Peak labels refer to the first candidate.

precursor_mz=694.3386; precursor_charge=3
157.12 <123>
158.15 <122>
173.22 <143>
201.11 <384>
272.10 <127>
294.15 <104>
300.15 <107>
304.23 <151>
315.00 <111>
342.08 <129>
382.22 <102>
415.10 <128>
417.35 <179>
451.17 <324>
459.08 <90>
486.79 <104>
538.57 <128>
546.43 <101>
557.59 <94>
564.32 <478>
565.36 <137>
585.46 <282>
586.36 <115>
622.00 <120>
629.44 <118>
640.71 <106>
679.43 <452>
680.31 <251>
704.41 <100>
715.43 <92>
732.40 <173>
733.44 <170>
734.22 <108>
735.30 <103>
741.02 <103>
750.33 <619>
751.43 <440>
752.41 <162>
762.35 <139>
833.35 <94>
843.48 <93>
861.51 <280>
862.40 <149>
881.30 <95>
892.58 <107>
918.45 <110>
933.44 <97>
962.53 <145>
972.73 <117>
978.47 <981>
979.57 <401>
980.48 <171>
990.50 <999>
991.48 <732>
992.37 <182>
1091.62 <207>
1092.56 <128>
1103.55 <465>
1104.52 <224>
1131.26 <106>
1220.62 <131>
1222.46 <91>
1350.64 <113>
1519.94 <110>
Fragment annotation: y1-H2O at 157.12; a2 at 173.22; b2 at 201.11; y2 at 304.23; y3 at 451.17; b8-H2O++ at 486.79; y8++ at 546.43; y4 at 564.32; y4 iso1 at 565.36; b5 at 585.46; b5 iso1 at 586.36; y5 at 679.43; y5 iso1 at 680.31; a6 at 704.41; b6-NH3 at 715.43; b6 at 732.40; y6 at 750.33; b7-H2O at 843.48; b7 at 861.51; b7 iso1 at 862.40; y7 at 978.47; y7 iso1 at 979.57; b8 at 990.50; y8 at 1091.62; y8 iso1 at 1092.56; b9 at 1103.55; b9 iso1 at 1104.52; y9 at 1220.62
Call: VTRVEFEELC(nem)ADLFER - confident, 99%
Modifications: N-ethylmaleimide on C10 | Molecular formula: C92H141N23O30S | Monoisotopic mass: 2079.9935 Da | Mass error: +0.2 ppm | Explained intensity: 61% | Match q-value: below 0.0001 | From protein: Hypoxia up-regulated protein 1 (HYOU1, Q9Y4L1) | Protein's organism: Homo sapiens | Measured neutral mass: 2079.994 Da | Residues the ladder does not order: V1-T2, R3-E5, E15-R16

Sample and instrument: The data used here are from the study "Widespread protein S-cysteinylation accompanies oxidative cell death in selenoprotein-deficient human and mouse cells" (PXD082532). Organisms in this study: Homo sapiens and Mus musculus. Sample conditions: extract: in-gel tryptic digest. Peptides were produced with trypsin as the protease. The peptide ions were fragmented by HCD; the mass spectrometer was Orbitrap Fusion Lumos. Low-resolution MS/MS; allow 0.5 m/z on fragment masses.